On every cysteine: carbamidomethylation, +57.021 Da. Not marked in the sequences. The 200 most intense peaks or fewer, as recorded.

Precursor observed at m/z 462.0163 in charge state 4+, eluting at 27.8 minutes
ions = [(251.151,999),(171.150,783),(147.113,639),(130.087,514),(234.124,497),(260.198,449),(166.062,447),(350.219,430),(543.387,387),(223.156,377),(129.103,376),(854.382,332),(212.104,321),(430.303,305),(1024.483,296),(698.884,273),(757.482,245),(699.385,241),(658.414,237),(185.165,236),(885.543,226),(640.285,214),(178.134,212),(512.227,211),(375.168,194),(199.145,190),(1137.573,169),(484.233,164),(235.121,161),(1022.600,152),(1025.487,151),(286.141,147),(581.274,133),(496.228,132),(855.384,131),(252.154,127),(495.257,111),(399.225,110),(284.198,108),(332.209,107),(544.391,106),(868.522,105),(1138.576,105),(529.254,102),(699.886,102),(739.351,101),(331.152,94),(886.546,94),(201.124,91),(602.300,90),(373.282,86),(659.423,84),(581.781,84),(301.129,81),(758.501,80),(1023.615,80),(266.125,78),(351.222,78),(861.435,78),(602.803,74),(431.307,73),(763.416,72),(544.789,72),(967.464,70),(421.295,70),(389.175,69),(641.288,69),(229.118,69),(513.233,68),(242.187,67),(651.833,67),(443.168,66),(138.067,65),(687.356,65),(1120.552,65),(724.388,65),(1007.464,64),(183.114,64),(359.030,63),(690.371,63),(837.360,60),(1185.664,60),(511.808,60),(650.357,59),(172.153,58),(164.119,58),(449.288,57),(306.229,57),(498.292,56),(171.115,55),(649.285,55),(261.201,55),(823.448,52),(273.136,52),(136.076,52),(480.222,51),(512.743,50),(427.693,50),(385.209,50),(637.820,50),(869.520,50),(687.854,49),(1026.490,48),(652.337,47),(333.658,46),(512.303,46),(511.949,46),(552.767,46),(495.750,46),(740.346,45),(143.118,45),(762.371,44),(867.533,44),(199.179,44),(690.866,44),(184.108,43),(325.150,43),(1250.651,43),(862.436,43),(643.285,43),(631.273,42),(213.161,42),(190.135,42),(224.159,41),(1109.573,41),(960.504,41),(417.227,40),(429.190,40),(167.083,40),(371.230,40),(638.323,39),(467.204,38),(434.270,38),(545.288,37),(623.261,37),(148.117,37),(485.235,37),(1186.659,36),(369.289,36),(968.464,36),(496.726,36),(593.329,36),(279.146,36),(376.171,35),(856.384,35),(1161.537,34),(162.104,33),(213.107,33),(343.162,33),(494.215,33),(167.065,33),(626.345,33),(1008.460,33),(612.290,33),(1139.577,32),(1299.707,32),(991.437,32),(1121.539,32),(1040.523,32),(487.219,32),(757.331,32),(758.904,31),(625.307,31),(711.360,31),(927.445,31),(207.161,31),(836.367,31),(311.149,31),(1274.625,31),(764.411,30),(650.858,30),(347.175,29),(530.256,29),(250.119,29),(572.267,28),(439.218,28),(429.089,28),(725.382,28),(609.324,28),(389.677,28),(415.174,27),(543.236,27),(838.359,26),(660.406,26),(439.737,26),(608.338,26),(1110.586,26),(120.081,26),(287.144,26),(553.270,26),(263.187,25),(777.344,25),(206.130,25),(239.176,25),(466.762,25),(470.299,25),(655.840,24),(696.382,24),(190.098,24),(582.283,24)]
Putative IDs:
1) VVLHPNYHQVDIGLIK	high
PTMs: none
Formula: C86H137N23O22
Theoretical neutral mass: 1844.0309 Da
Precursor mass error: +2.8 ppm
Share of listed intensity explained: 46%
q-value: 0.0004
Source protein: Haptoglobin-related protein (HPR, P00739)
Measured neutral mass: 1844.036 Da
Fragment assignments: y1 147.113; y2 260.198; y3 373.282; y4 430.303; y5 543.387; y6 658.414; y7 757.482; y8 885.543; y9 1022.600; y9 2+ 511.808; y10 1185.664; y11 1299.707; y11 2+ 650.357; y12 2+ 698.884; y13 3+ 511.949; b2 199.145; b4 449.288; b7 823.448; b8 960.504; b9 2+ 544.789; b11 2+ 651.833; y1-H2O 129.103; y1-NH3 130.087; y2-H2O 242.187; y8-H2O 867.533; y8-NH3 868.522; y8-H2O 2+ 434.270; y12-NH3 2+ 690.371; y13-NH3 2+ 758.904; a2 171.150; a4 421.295; IGL internal 284.198; DIG internal 286.141; QVD internal 343.162; VLH internal 350.219; PNY internal 375.168; VDIG internal 385.209; DIGL internal 399.225; NYH internal 415.174; YHQ internal 429.190; HQVD internal 480.222; HPNY internal 512.227; PNYHQ internal 640.285; PNYHQV internal 739.351; immonium Y 136.076; y1 isotope 148.117; a2 isotope 172.153; y2 isotope 261.201; DIG internal isotope 287.144; VLH internal isotope 351.222; PNY internal isotope 376.171; y4 isotope 431.307; HPNY internal isotope 513.233; y5 isotope 544.391; b9 2+ isotope 545.288; PNYHQ internal isotope 641.288; y11 2+ isotope 650.858; b11 2+ isotope 652.337; y6 isotope 659.423; y12 2+ isotope 699.385; y12 2+ 2nd isotope 699.886; y8-NH3 isotope 869.520; y8 isotope 886.546; y10 isotope 1186.659

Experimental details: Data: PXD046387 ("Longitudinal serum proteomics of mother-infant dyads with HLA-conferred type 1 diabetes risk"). The sample was obtained from Homo sapiens. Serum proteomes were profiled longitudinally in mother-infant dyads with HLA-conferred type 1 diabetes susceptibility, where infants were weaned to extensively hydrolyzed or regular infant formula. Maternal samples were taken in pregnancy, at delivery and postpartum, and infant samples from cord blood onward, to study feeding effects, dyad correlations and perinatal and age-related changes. Recorded for this sample: material: serum; clinical group: HLA-conferred type 1 diabetes risk. Enzymatic digestion was performed using trypsin. Peptides were fragmented with HCD and the spectra were recorded on Q Exactive HF.